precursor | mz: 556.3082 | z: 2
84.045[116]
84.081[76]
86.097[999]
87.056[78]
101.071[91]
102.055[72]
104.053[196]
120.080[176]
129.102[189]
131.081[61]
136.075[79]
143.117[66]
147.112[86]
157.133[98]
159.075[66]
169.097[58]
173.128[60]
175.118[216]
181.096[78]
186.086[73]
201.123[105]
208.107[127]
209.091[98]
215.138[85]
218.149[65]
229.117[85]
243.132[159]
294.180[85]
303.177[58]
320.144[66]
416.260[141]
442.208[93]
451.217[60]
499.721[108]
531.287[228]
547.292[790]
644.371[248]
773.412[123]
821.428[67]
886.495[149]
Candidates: {"QPLELDLQR": 0.99}
PTMs: none
Molecular formula: C48H82N14O16
Theoretical neutral mass: 1110.6033 Da
Mass error: -1.3 ppm
Backbone bonds with an ion: 7 of 8
Peak identities:
175.118,y1
303.177,y2
416.260,y3
531.287,y4
644.371,y5
773.412,y6
886.495,y7
208.107,b2-18
209.091,b2-17
451.217,b4-17
101.071,a1
201.123,internal-LD-28
215.138,internal-LE-28
229.117,internal-LD
243.132,internal-LE
84.045,imm(E-18)
86.097,imm(L/I)
102.055,imm(E)

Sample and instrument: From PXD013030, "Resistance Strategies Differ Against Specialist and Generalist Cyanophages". Experimental condition: organism: Synechococcus; treatment: cyanophage infection. Proteins were digested with trypsin. The peptide ions were fragmented by HCD; the mass spectrometer was Q Exactive.